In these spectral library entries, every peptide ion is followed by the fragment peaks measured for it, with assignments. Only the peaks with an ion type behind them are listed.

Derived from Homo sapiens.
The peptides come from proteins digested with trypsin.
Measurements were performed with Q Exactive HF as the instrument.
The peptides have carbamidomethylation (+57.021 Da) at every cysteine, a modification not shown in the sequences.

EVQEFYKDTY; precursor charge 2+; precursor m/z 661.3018
120.081|46 <Imm-F>
136.076|84 <Imm-Y>
182.081|52 <y1>
189.087|7 <int DT-CO>
201.123|100 <a2>
211.108|33 <b2-H2O>
217.082|8 <int DT>
228.134|10 <int VQ>
229.117|17 <b2>
230.114|8 <int QE-CO>
244.129|9 <int KD>
258.109|44 <int QE>
277.119|11 <int EF>
292.166|28 <int YK>
339.166|48 <b3-H2O>
345.176|8 <int KDT>
357.177|12 <b3>
380.146|8 <y3-H2O>
405.177|11 <int QEF>
407.191|10 <int YKD>
468.210|22 <b4-H2O>
526.250|43 <y4>
538.238|21 <y8-H2O^2>
554.261|10 <int FYKD>
689.314|29 <y5>
836.382|15 <y6>
965.430|11 <y7>
1021.457|7 <b8-H2O>
ID confidence: firm, 99%